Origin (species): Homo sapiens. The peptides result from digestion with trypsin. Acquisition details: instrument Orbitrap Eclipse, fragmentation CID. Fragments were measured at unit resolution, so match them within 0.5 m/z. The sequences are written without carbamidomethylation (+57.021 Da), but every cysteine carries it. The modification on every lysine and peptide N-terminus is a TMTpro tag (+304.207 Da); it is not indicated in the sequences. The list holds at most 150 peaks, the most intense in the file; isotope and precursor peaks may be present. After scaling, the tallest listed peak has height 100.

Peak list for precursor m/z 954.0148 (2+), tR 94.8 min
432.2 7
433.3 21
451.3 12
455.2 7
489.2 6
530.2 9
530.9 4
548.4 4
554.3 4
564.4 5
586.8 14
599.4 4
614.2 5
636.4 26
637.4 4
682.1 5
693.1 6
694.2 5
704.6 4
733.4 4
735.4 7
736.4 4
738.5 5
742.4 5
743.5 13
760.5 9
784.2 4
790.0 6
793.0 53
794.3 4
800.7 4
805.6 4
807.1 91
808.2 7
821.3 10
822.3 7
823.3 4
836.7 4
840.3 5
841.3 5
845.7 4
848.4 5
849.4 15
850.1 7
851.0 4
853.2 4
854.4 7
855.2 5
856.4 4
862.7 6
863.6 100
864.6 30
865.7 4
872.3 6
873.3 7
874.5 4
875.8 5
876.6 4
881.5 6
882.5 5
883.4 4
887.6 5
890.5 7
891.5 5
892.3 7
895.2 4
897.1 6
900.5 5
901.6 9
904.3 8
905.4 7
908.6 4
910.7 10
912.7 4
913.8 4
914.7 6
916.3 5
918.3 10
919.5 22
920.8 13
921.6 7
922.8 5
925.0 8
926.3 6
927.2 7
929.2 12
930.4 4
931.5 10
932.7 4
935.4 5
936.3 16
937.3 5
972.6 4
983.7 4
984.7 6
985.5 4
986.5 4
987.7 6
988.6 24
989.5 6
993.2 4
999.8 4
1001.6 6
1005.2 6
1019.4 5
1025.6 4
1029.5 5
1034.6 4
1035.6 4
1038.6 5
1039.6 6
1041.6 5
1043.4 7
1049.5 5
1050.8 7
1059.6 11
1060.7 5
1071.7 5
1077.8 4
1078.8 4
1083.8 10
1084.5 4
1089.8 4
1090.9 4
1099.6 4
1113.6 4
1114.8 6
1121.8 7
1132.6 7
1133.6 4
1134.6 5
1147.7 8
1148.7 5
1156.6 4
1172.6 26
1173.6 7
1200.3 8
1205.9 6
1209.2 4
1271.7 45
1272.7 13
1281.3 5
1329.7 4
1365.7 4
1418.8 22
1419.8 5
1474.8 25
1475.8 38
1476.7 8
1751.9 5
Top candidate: QPTELDALVFGHLY (confidence 0.99)
Mods: only the fixed ones
Matched intensity: 44%
Backbone bonds with an ion: 12 of 13
Protein match: Metaxin-2 (MTX2, O75431)
Protein positions: 207-220
Organism: Homo sapiens
Specificity: one end was not made by the enzyme
Peak labels: y(3) (432.2), b(1) (433.3), y(4) (489.2), b(2) (530.2), y(5) (636.4), y(5) M+1 (637.4), y(6) (735.4), y(6) M+1 (736.4), b(4)-H2O (742.4), b(4)-NH3 (743.5), b(4) (760.5), b(12) 2+ (807.1), y(7) (848.4), b(13) 2+ (863.6), y(8) (919.5), b(6) (988.6), b(6) M+1 (989.5), y(9) (1034.6), b(7)-H2O (1041.6), b(7) (1059.6), b(7) M+1 (1060.7), y(10) (1147.7), y(10) M+1 (1148.7), b(8) (1172.6), b(8) M+1 (1173.6), b(9) (1271.7), b(9) M+1 (1272.7), b(10) (1418.8), b(10) M+1 (1419.8), y(13) (1474.8), b(11) (1475.8), b(11) M+1 (1476.7)